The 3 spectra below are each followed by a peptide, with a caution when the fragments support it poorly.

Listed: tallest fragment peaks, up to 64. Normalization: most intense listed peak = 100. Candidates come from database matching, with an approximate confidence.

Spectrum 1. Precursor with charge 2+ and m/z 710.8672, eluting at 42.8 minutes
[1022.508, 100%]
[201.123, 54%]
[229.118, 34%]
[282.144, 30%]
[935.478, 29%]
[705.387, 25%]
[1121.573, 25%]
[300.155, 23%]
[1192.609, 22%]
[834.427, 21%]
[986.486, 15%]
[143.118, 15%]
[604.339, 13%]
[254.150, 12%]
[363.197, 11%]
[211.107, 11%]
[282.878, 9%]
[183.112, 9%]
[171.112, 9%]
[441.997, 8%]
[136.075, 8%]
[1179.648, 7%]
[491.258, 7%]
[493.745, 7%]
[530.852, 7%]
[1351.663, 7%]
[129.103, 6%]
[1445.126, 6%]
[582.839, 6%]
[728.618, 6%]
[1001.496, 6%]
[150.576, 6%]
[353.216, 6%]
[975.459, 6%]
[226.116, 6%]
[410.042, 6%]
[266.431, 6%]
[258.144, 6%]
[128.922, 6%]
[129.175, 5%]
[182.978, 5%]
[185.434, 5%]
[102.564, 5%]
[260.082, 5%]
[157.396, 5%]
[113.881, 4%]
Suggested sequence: EVAVSTETLQTSR (confidence 99%)
Mods: none
Calculated mass: 1419.7205 Da
Measured neutral mass: 1419.720 Da
Residues the ladder does not order: E1-V2, T11-R13
Interpreted peaks: y3 = 363.197, y4 = 491.258, y5 = 604.339, y6 = 705.387, y7 = 834.427, y8 = 935.478, y9 = 1022.508, y10 = 1121.573, y11 = 1192.609, b2 = 229.118, b3 = 300.155, b2-H2O = 211.107, b3-H2O = 282.144, a2 = 201.123, int(VA-CO) = 143.118, int(VA) = 171.112, int(AVS) = 258.144

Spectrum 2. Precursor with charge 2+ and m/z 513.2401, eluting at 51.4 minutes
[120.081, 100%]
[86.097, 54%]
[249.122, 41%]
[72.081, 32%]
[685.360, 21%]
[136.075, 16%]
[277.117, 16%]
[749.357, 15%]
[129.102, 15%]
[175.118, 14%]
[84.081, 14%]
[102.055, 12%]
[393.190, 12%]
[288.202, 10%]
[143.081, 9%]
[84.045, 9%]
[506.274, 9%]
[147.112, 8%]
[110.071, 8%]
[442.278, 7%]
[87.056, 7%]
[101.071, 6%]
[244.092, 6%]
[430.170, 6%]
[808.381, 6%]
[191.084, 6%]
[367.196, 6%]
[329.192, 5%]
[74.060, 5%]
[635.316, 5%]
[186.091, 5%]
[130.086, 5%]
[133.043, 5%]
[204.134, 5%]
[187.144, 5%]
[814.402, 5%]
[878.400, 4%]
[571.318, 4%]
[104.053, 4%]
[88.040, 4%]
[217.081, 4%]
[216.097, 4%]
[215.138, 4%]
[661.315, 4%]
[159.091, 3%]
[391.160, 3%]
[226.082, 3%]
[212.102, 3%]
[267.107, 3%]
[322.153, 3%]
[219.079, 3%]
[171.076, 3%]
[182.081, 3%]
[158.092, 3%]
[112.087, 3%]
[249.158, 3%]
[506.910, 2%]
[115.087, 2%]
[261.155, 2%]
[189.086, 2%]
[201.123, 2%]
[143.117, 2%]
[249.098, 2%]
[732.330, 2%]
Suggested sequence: FENELAM[Oxidation]R (confidence 80%); FENELSMR (confidence 20%)
Measured neutral mass: 1024.466 Da
Interpreted peaks (first sequence): y1 = 175.118, y2 = 322.153, y3 = 393.190, y4 = 506.274, y5 = 635.316, y6 = 749.357, y7 = 878.400, b2 = 277.117, b3 = 391.160, y1-NH3 = 158.092, y3-CH4SO = 329.192, y4-CH4SO = 442.278, y5-CH4SO = 571.318, y6-CH4SO = 685.360, y6-NH3 = 732.330, y7-CH4SO = 814.402, a2 = 249.122, int(AM[Oxidation]-CO) = 191.084, int(EN-CO) = 216.097, int(AM[Oxidation]) = 219.079, int(EN-H2O) = 226.082, int(EN) = 244.092, E-H2O immonium = 84.045, L/I immonium = 86.097, N immonium = 87.056, E immonium = 102.055, M immonium = 104.053, R-NH3 immonium = 112.087, F immonium = 120.081

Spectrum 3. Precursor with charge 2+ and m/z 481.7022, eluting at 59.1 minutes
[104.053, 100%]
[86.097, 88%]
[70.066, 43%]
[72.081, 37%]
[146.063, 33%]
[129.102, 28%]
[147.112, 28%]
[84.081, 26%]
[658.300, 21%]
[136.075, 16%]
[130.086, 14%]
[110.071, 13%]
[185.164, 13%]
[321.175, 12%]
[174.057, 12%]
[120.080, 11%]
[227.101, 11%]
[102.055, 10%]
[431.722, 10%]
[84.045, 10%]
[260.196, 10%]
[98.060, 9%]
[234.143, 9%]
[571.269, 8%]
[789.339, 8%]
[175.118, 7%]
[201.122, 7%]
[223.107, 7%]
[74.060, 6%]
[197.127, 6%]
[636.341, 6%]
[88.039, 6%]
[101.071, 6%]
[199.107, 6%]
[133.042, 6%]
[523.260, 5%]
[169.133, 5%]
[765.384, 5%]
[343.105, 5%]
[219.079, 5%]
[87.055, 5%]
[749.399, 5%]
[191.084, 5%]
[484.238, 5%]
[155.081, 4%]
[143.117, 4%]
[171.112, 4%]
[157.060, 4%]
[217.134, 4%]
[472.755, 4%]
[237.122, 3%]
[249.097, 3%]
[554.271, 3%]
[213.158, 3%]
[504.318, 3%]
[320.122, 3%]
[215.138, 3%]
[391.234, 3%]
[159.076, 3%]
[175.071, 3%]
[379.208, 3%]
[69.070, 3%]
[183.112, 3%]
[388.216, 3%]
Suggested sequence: [Acetyl]-MMSSYSSK (confidence 99%)
Mods: acetylation on the N-terminus
Calculated mass: 961.3885 Da
Measured neutral mass: 961.390 Da
Residues the ladder does not order: none
Interpreted peaks: y1 = 147.112, y2 = 234.143, y3 = 321.175, y4 = 484.238, y5 = 571.269, y6 = 658.300, y7 = 789.339, b1 = 174.057, y1-H2O = 129.102, y1-NH3 = 130.086, a1 = 146.063, K-NH3 immonium = 84.081, M immonium = 104.053, Y immonium = 136.075

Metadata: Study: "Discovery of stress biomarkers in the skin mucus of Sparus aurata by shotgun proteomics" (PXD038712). Species of origin: Sparus aurata. For digestion, trypsin was used. The spectra were recorded on Q Exactive.